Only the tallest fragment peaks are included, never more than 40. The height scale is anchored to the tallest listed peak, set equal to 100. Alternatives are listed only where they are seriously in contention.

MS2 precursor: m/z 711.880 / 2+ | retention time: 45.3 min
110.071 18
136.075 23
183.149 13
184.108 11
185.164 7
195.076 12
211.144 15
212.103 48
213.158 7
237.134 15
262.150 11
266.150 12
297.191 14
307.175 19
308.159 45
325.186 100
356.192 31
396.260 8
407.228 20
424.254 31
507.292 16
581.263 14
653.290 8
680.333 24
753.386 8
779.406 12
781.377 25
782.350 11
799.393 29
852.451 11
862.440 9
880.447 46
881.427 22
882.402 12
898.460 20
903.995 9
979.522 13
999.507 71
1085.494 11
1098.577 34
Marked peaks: 356.192 is y3 +HVT, 799.393 is y7, 898.460 is y8 +V, 999.507 is y9 +T, 1098.577 is y10 +V, 212.103 is b2 +NP, 325.186 is b3 +L, 424.254 is b4 +V, 781.377 is y7-H2O, 880.447 is y8-H2O, 881.427 is y8-NH3, 195.076 is b2-NH3, 307.175 is b3-H2O, 308.159 is b3-NH3, 407.228 is b4-NH3, 507.292 is b5-H2O, 184.108 is a2, 297.191 is a3, 396.260 is a4, 183.149 is internal-PL-CO, 185.164 is internal-LV-CO, 211.144 is internal-PL, 213.158 is internal-LV, 237.134 is internal-HV, 110.071 is imm(H)
Peptide matches: {"NPLVTVSDLQHVT": "99%"}
PTMs: none
Chemical formula: C62H103N17O21
Bonds covered: 6 of 12
Organism: Homo sapiens
Precursor neutral mass: 1421.745 Da

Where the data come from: In terms of species, the sample is from Homo sapiens. Method used for fragmentation: HCD.